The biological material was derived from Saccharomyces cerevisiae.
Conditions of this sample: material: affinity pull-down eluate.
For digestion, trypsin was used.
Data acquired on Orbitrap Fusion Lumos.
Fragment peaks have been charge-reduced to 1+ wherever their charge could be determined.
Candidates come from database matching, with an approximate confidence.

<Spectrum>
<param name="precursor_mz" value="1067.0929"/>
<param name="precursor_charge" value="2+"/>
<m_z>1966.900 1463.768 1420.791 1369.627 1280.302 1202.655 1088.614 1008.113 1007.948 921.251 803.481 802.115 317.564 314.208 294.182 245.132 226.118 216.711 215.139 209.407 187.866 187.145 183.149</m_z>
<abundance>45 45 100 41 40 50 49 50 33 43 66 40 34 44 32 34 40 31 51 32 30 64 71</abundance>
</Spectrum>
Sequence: TLVATAINFNPTSPLLWFK
P(correct): 90%
PTMs: none | Calculated monoisotopic mass: 2132.1670 Da | Error: +2.0 ppm | Share of listed intensity explained: 38% | Protein match: Pre-mRNA-splicing factor 6 (PRP6, P19735) | Position in protein: 294-312
Identified fragments: y(2) (294.18) | y(6) (803.48) | y(9) (1088.61) | y(10) (1202.66) | y(12) (1463.77) | b(2) (215.14) | b(3) (314.21) | a(2) (187.15)